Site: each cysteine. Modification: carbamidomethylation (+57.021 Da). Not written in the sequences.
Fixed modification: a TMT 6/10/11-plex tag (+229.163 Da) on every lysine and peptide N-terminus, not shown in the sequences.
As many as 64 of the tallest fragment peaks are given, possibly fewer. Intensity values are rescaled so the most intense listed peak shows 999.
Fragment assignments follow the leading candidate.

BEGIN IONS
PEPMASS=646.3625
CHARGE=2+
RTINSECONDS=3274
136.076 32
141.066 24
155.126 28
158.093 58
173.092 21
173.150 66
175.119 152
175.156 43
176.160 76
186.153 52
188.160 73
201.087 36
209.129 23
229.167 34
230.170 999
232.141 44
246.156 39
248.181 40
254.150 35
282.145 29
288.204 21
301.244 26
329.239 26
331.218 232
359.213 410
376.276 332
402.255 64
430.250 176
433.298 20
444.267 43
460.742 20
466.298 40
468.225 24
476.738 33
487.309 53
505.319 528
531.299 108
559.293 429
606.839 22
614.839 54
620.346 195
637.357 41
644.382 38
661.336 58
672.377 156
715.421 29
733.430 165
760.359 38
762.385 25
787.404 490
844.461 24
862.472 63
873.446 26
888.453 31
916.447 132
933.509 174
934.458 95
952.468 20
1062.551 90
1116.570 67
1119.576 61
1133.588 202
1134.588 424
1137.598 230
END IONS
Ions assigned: 173.092 = int(AE-28) | 201.087 = int(AE) | 230.170 = tag ion | 331.218 = a(1) | 359.213 = b(1) | 376.276 = y(1) | 402.255 = a(2) | 430.250 = b(2) | 487.309 = y(2)-18 | 505.319 = y(2) | 531.299 = a(3) | 559.293 = b(3) | 620.346 = y(3) | 637.357 = prec-18(2+) | 644.382 = a(4) | 672.377 = b(4) | 715.421 = y(4)-18 | 733.430 = y(4) | 787.404 = b(5) | 844.461 = y(5)-18 | 862.472 = y(5) | 888.453 = a(6) | 916.447 = b(6) | 933.509 = y(6)
Top candidate: EAELDEK
Conf.: very strong
Elemental formula: C50[13C]8H96N10[15N]2O20; Theoretical neutral mass: 1290.7073 Da; Explained intensity: 66%; Cleavages seen: 6 of 6; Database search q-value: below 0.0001; Protein's organism: Mus musculus; Measured neutral mass: 1290.710 Da; Order taken from the database: none

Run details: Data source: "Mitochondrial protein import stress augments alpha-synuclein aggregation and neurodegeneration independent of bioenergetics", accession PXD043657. In terms of species, the sample is from Mus musculus. The protease here was trypsin. Data acquired on Orbitrap Fusion Lumos.